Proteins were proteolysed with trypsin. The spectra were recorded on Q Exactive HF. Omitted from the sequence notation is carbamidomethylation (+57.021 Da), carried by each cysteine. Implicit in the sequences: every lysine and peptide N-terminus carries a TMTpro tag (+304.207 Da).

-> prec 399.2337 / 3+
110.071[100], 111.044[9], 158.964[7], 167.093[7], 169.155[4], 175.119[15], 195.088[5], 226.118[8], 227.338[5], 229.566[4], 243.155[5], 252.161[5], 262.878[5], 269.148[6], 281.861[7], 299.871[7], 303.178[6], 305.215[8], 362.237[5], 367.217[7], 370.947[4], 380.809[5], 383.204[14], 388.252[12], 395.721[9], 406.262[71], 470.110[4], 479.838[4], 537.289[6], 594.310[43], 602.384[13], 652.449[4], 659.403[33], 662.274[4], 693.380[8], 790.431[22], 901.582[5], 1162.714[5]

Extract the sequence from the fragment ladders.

The precursor, m/z 399.2337 with charge state 3+, has neutral mass 1194.679 Da.

y series, read from the C-terminus, starting from water plus a proton (19.018):
y1 175.119: +156.101 = R
y2 303.178: +128.059 = Q
y4 537.289: +234.111 = maybe A + Y, or F + S, or H + P; order not shown
y5 594.310: +57.021 = G
y6 693.380: +99.070 = V
y7 790.431: +97.051 = P
From the last y ion to the intact peptide (MH+): 405.26 = T with the terminal +304.21

b-ion ladder, read starting at the N-terminus, from a single proton (1.007):
b1 406.262: +405.255 = T with the terminal +304.21
b3 602.384: +196.122 = maybe P + V; order not shown
b4 659.403: +57.019 = G

These singly charged ions give only part of the sequence: TPVG<234.111>QR.

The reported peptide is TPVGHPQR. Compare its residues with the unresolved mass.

HP weighs 234.112, for the gap of 234.111.
The whole peptide comes to 1194.679 Da, against 1194.679 measured.

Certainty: very strong
Labelled peaks: 175.119 y1 +R; 303.178 y2 +Q; 537.289 y4 +HP; 269.148 y4^2; 594.310 y5 +G; 693.380 y6 +V; 790.431 y7 +P; 395.721 y7^2; 406.262 b1 +T; 602.384 b3 +PV; 659.403 b4 +G; 383.204 y3-NH3; 167.093 GH-CO internal; 195.088 GH internal; 226.118 PQ internal; 110.071 imm(H); 305.215 whole tag